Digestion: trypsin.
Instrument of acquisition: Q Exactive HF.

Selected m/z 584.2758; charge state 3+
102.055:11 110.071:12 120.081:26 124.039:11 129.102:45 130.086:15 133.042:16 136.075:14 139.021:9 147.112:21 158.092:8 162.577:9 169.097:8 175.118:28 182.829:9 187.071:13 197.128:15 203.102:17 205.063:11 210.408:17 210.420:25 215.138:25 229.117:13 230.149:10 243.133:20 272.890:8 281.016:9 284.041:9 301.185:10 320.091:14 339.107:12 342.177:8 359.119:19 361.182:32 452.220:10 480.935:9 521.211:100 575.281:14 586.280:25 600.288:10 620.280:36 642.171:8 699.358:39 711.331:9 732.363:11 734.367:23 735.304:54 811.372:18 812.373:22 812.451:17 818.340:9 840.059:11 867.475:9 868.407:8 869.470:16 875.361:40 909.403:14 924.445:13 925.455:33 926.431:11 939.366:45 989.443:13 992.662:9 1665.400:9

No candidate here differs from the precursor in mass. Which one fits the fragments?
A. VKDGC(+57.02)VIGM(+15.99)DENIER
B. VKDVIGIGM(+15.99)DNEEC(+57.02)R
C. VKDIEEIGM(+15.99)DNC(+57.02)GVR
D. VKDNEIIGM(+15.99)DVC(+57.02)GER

The answer is D. Matched b and y ions: 1 for A, 1 for B, 1 for C and 10 for D.

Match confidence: very high, 98%
Fragment annotation:
y4: 521.211
y6: 735.304
y8: 939.366
y8-CH4SO: 875.361
b6: 699.358
y5: 620.280
y3: 361.182
y1: 175.118
b5: 586.280
internal DNE: 359.119
b7: 812.451
immonium C(cam): 133.042
b8: 869.470
internal GM(+15.99)D: 320.091
immonium E: 102.055
y7-CH4SO: 818.340
y1-NH3: 158.092